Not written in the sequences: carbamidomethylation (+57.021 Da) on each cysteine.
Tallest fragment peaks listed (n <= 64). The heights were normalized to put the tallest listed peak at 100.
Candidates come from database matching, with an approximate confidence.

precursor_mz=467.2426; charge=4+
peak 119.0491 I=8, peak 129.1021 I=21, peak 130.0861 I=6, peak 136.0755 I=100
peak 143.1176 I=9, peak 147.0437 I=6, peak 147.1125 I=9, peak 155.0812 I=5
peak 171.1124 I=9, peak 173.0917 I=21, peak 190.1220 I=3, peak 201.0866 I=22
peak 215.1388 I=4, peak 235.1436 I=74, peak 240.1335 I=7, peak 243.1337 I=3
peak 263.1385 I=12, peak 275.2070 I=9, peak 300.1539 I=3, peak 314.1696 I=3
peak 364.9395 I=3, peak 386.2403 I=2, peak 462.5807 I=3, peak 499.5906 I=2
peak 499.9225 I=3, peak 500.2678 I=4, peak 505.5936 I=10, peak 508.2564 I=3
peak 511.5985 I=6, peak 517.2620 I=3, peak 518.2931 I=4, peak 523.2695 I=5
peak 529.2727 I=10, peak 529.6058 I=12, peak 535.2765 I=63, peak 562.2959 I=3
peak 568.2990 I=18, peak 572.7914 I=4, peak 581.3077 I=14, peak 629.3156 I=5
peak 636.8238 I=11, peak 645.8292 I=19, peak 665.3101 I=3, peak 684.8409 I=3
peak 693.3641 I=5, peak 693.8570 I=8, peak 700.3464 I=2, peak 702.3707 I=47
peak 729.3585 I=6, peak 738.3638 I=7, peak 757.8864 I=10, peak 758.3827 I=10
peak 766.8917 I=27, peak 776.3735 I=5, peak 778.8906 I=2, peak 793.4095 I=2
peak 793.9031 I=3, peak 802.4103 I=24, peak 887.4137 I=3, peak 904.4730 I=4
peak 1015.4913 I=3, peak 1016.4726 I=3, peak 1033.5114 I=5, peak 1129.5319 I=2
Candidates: {"YVAEIEKEKEENEKK": "99%"}
Molecular formula: C81H132N20O30
Error: -0.3 ppm
Matched intensity: 84%
Organism: Homo sapiens
Order taken from the database: N12-E13
Fragment annotation:
* 147.1125 = y1 +K
* 275.2070 = y2 +K
* 518.2931 = y4 +NE
* 776.3735 = y6 +EE
* 904.4730 = y7 +K
* 1033.5114 = y8 +E
* 517.2620 = y8 2+
* 581.3077 = y9 2+ +K
* 645.8292 = y10 2+ +E
* 702.3707 = y11 2+ +I
* 766.8917 = y12 2+ +E
* 511.5985 = y12 3+
* 802.4103 = y13 2+ +A
* 535.2765 = y13 3+
* 568.2990 = y14 3+ +V
* 263.1385 = b2 +YV
* 129.1021 = y1-H2O
* 130.0861 = y1-NH3
* 386.2403 = y3-H2O
* 508.2564 = y8-H2O 2+
* 572.7914 = y9-NH3 2+
* 636.8238 = y10-H2O 2+
* 693.3641 = y11-H2O 2+
* 693.8570 = y11-NH3 2+
* 757.8864 = y12-H2O 2+
* 793.4095 = y13-H2O 2+
* 793.9031 = y13-NH3 2+
* 235.1436 = a2
* 143.1176 = internal VA-CO
* 171.1124 = internal VA
* 173.0917 = internal AE-CO
* 201.0866 = internal AE
* 215.1388 = internal EI-CO
* 243.1337 = internal EI
* 300.1539 = internal VAE
* 314.1696 = internal AEI
* 500.2678 = internal EIEK
* 136.0755 = immonium Y
* 758.3827 = y12-H2O 2+ 13C

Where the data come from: Taxon: Homo sapiens. Protein digestion was performed with trypsin. Precursor fragmentation: HCD.